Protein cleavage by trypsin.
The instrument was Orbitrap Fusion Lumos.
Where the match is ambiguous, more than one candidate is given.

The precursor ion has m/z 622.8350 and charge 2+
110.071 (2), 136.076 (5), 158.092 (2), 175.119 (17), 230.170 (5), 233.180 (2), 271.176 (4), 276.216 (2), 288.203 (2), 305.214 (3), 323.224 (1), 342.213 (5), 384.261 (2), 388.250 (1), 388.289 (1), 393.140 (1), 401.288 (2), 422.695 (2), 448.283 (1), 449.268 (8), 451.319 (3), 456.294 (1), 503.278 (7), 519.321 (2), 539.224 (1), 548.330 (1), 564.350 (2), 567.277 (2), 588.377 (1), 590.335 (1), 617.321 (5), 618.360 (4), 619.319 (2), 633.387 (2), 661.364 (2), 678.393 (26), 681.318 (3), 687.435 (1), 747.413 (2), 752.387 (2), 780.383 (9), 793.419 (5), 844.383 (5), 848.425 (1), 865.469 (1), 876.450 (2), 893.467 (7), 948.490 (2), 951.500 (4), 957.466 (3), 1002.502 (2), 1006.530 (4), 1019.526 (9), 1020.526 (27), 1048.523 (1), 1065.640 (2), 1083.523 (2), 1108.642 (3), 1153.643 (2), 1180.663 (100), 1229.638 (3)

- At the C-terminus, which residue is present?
  Arginine [R].

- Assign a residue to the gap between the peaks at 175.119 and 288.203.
  The match is leucine or isoleucine (L/I): gap 113.084, residue mass 113.084.

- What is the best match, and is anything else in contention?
  (+304.21)-M(+15.99)DNYLIR
Assignment confidence: very high

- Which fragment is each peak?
  - 136.076: imm Y
- 158.092: y1-NH3
- 175.119: y1
- 271.176: y2-NH3
- 288.203: y2
- 305.214: cleaved tag
- 384.261: y3-NH3
- 393.140: int(DNY)
- 401.288: y3
- 503.278: b2-CH4SO
- 564.350: y4
- 567.277: b2
- 617.321: b3-CH4SO
- 661.364: y5-NH3
- 678.393: y5
- 681.318: b3
- 780.383: b4-CH4SO
- 793.419: y6
- 844.383: b4
- 893.467: b5-CH4SO
- 957.466: b5

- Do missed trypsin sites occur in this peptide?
  No site was missed.

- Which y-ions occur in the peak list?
  y1, y2, y3, y4, y5 and y6.

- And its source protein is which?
  Cell surface hyaluronidase (Cemip2, Q5FWI3), residues 968 to 974.

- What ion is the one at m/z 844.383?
  The identity of the m/z 844.383 peak is b4: the first 4 residues (MDNY), charge 1+.